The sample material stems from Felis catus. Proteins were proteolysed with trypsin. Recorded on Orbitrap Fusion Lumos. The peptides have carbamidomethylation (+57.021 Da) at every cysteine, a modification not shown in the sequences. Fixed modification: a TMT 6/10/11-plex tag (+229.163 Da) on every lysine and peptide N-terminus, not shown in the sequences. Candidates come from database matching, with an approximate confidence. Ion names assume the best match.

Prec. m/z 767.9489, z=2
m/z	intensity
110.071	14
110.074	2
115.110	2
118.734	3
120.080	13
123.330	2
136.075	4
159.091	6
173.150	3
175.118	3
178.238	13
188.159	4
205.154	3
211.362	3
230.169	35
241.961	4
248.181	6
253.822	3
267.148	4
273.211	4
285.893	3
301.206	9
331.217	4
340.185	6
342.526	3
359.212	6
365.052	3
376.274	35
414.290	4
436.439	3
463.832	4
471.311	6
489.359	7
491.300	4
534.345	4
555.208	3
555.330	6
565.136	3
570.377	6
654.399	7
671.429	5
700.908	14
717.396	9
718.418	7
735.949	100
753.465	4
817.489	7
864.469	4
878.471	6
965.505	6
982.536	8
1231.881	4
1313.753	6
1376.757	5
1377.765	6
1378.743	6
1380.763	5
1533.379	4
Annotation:
| m/z | ion |
|---|---|
| 376.274 | y1 |
| 491.300 | y2 |
| 717.396 | y4 |
| 864.469 | y5 |
| 965.505 | y6 |
| 301.206 | b1 |
| 414.290 | b2 |
| 471.311 | b3 |
| 570.377 | b4 |
| 671.429 | b5 |
| 273.211 | a1 |
| 120.080 | immonium F |
| 230.169 | intact tag |
Peptide: AIGVTFPQ(+0.98)DK (98%)
Molecular formula: C65[13C]8H117N13[15N]2O20
Calculated monoisotopic mass: 1533.8808 Da
Precursor error: +1.6 ppm
From protein: Trans-1,2-dihydrobenzene-1,2-diol dehydrogenase (BAX, A0ABI7Y8B6)
Protein's organism: Felis catus
Stretches of unproven order: P7-Q8